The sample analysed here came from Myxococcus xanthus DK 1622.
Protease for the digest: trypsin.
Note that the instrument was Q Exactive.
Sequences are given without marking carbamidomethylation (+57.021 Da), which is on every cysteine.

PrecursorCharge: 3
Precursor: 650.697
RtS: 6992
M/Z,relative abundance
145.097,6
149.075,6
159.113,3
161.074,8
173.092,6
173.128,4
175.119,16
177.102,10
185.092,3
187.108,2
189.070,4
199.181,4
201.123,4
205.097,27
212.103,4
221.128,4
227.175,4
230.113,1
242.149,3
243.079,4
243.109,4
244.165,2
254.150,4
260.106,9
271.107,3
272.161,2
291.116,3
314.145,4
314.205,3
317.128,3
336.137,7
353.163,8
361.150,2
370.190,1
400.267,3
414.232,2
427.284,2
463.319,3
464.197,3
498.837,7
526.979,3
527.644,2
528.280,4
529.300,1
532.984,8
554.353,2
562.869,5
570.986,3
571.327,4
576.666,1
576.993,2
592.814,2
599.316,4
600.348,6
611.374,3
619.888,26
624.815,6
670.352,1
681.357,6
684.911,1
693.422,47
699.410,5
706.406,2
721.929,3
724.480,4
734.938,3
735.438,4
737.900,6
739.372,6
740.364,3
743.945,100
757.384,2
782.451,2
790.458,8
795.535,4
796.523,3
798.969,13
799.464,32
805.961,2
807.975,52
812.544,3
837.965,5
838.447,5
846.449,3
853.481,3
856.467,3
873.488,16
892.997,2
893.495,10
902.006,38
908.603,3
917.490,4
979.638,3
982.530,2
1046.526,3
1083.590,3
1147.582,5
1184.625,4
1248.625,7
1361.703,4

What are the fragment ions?
y1 +R 175.119, y7 812.544, y8^2+ +L 463.319, y9^2+ +A 498.837, y10^2+ +Q 562.869, y11^2+ +N 619.888, y12^2+ +F 693.422, y13^2+ +T 743.945, y14^2+ +Q 807.975, y15^2+ +M 873.488, y16^2+ +G 902.006, b2 +FG 205.097, b3 +M 336.137, b4 +Q 464.197, y6-NH3 724.480, y8-NH3 908.603, y9-NH3 979.638, y10-NH3^2+ 554.353, y11-NH3^2+ 611.374, y12-NH3^2+ 684.911, y13-H2O^2+ 734.938, y13-NH3^2+ 735.438, y14-H2O^2+ 798.969, y14-NH3^2+ 799.464, y16-H2O^2+ 892.997, y16-NH3^2+ 893.495, a2 177.102, int GM-CO 161.074, int GM 189.070, int LL-CO 199.181, int QT-H2O 212.103, int LL 227.175, int QT 230.113, int NQ 243.109, int MQ 260.106, int NQA 314.145, int GMQ 317.128

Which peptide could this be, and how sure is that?
FGMQTFNQALAALLLRR
Probability: 99%
Further peaks fit a co-eluting peptide: TALQNAASVASLLLTTEAM[Oxidation]VAERPK (4+, m/z 651.10): b2 173.092, y2 244.165, y3 400.267, b4 414.232, b5 528.280, b6 599.316, y5 600.348, b7 670.352, y6 699.410, b8 757.384, y7 846.449, y8 917.490, y9 1046.526, y10 1147.582, y11 1248.625, y12 1361.703